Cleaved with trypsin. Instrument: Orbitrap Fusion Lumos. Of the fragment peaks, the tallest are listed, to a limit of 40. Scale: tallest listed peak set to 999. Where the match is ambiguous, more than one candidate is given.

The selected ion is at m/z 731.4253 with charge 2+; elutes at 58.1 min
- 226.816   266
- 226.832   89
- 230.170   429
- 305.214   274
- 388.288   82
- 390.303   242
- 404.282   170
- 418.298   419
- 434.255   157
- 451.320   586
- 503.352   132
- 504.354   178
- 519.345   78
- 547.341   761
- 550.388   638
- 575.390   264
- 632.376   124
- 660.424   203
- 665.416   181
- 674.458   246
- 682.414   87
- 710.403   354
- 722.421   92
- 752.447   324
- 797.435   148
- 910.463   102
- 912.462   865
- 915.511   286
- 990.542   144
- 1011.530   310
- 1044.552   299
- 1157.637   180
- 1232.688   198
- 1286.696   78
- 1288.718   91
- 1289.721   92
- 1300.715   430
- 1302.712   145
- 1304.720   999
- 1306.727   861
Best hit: (+304.21)-LEYSDVK(+304.21) [99%]
Chemical formula: C54[13C]14H110N10[15N]4O20 | Calculated mass: 1460.8372 Da | Intensity explained: 51% | Backbone bonds with an ion: 6 of 6 | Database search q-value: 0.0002 | Residues whose order the peaks leave open: none
Peak assignments: 451.32 y1, 550.39 y2, 665.42 y3, 752.45 y4, 915.51 y5, 1044.55 y6, 418.30 b1, 547.34 b2, 710.40 b3, 797.44 b4, 912.46 b5, 1011.53 b6, 390.30 a1, 519.35 a2, 682.41 a3, 722.42 precursor-H2O++, 305.21 whole tag